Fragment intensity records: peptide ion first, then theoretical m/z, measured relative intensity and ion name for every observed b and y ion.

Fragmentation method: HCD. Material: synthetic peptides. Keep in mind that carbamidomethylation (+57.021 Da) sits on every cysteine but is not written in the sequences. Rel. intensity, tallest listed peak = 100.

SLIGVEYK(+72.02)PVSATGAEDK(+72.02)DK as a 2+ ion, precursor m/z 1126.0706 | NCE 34
1) [147.113,77] y1
2) [201.123,32] b2
3) [371.229,33] b4
4) [470.297,13] b5
5) [577.283,14] y4
6) [834.384,33] y7
7) [935.432,33] y8
8) [1006.469,20] y9
9) [1093.501,41] y10
10) [1289.622,100] y12

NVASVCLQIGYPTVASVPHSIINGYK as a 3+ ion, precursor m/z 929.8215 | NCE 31
1) [147.113,13] y1
2) [214.119,94] b2
3) [285.156,44] b3
4) [310.176,5] y2
5) [367.198,8] y3
6) [372.188,25] b4
7) [466.253,6] y8(2+)
8) [471.256,4] b5
9) [481.241,15] y4
10) [514.780,18] y9(2+)
11) [594.325,9] y5
12) [631.287,7] b6
13) [692.883,5] y13(2+)
14) [707.409,5] y6
15) [791.933,21] y15(2+)
16) [794.441,13] y7
17) [872.429,6] b8
18) [873.465,6] y16(2+)
19) [901.975,15] y17(2+)
20) [931.500,3] y8
21) [958.517,1] y18(2+)
22) [985.514,6] b9
23) [1022.547,1] y19(2+)
24) [1028.552,100] y9
25) [1041.028,1] b20(2+)
26) [1042.535,3] b10
27) [1079.089,1] y20(2+)
28) [1127.621,11] y10
29) [1154.112,1] b22(2+)
30) [1205.598,2] b11
31) [1214.653,20] y11
32) [1285.690,23] y12
33) [1384.758,3] y13
34) [1403.699,1] b13
35) [1485.806,1] y14
36) [1582.859,29] y15
37) [1802.944,5] y17
38) [1916.028,2] y18

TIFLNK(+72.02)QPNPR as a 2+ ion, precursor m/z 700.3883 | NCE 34
1) [175.119,13] y1
2) [215.139,69] b2
3) [272.172,31] y2
4) [362.207,29] b3
5) [386.215,4] y3
6) [475.292,3] b4
7) [483.267,100] y4
8) [519.788,2] y8(2+)
9) [589.334,2] b5
10) [593.322,7] y9(2+)
11) [611.326,37] y5
12) [613.332,2] b10(2+)
13) [789.451,4] b6
14) [811.442,40] y6
15) [925.485,99] y7
16) [1038.569,58] y8
17) [1185.637,81] y9

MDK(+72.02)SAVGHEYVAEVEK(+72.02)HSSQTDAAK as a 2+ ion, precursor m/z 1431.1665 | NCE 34
1) [147.113,17] y1
2) [289.187,36] y3
3) [404.214,25] y4
4) [447.191,43] b3
5) [605.260,35] b5
6) [720.352,54] y7
7) [807.384,83] y8
8) [898.409,37] b8
9) [944.443,100] y9
10) [1027.451,75] b9
11) [1144.559,45] y10
12) [1190.515,43] b10
13) [1273.602,37] y11
14) [1289.583,35] b11
15) [1572.750,31] y14
16) [1671.818,26] y15

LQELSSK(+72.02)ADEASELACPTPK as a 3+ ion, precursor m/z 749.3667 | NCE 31
1) [147.113,2] y1
2) [242.150,15] b2
3) [244.166,13] y2
4) [345.213,3] y3
5) [371.193,13] b3
6) [429.732,2] b7(2+)
7) [442.266,8] y4
8) [458.234,2] y8(2+)
9) [465.251,1] b8(2+)
10) [484.277,7] b4
11) [571.309,9] b5
12) [587.285,3] b10(2+)
13) [622.804,1] b11(2+)
14) [658.341,1] b6
15) [666.320,4] b12(2+)
16) [694.822,4] y13(2+)
17) [786.418,3] y7
18) [858.457,1] b7
19) [881.912,1] y16(2+)
20) [902.917,1] b16(2+)
21) [929.494,1] b8
22) [1044.521,4] b9
23) [1067.004,1] y19(2+)
24) [1173.563,100] b10
25) [1244.600,1] b11

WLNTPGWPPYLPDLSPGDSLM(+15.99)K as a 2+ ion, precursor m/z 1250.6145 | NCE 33
1) [147.113,10] y1
2) [294.148,20] y2
3) [300.171,42] b2
4) [407.232,6] y3
5) [414.214,38] b3
6) [494.264,20] y4
7) [515.261,14] b4
8) [609.291,6] y5
9) [666.313,6] y6
10) [669.336,6] b6
11) [726.358,10] y13(2+)
12) [763.365,84] y7
13) [823.411,46] y15(2+)
14) [850.398,26] y8
15) [855.415,25] b7
16) [952.468,7] b8
17) [963.482,25] y9
18) [993.487,8] y18(2+)
19) [1175.561,85] y11
20) [1288.645,17] y12
21) [1325.668,5] b11
22) [1548.761,20] y14
23) [1645.814,100] y15

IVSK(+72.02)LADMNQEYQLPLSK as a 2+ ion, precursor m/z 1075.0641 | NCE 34
1) [147.113,26] y1
2) [213.160,15] b2
3) [234.145,34] y2
4) [347.229,10] y3
5) [444.282,100] y4
6) [500.308,14] b4
7) [557.366,15] y5
8) [848.488,10] y7
9) [1465.699,14] y12
10) [1536.736,14] y13

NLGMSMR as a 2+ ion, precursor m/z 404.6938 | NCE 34
1) [175.119,44] y1
2) [228.134,10] b2
3) [285.156,2] b3
4) [306.159,6] y2
5) [393.191,21] y3
6) [524.232,15] y4
7) [581.253,100] y5
8) [694.337,6] y6